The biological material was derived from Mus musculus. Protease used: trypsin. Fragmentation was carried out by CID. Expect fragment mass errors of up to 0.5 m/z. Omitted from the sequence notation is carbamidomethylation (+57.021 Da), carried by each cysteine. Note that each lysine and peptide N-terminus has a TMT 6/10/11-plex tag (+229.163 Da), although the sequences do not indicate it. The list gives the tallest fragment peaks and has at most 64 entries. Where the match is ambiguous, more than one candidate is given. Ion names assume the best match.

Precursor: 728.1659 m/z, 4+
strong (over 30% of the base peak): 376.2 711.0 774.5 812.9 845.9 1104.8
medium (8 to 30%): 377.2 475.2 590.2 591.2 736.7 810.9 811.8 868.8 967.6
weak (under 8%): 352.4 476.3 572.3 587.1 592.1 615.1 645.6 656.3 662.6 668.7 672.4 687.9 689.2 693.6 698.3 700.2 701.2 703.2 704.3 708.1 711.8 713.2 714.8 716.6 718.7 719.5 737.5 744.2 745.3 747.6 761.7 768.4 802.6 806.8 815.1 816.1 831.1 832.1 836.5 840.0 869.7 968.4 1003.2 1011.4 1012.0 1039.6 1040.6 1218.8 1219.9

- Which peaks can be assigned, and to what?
  376.2	y(1) +K
475.2	y(2) +V
590.2	y(3) +D
703.2	y(4) +L
810.9	b(12)^2
967.6	b(15)^2 +DPT
1039.6	b(17)^2 +SG
572.3	y(3)-18
868.8	b(13)^2 or y(14)^2
377.2	y(1)+i
476.3	y(2)+i
591.2	y(3)+i
704.3	y(4)+i

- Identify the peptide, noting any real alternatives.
  LLFDIPVFHPLVDPTSGELDVK [99%]

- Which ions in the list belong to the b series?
  b12, b15 and b17.

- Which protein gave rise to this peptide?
  AKT-interacting protein (Aktip, Q64362), residues 140 to 161.

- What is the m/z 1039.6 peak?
  m/z 1039.6 is due to b(17)^2, that is, the first 17 residues (LLFDIPVFHPLVDPTSG), charge 2+.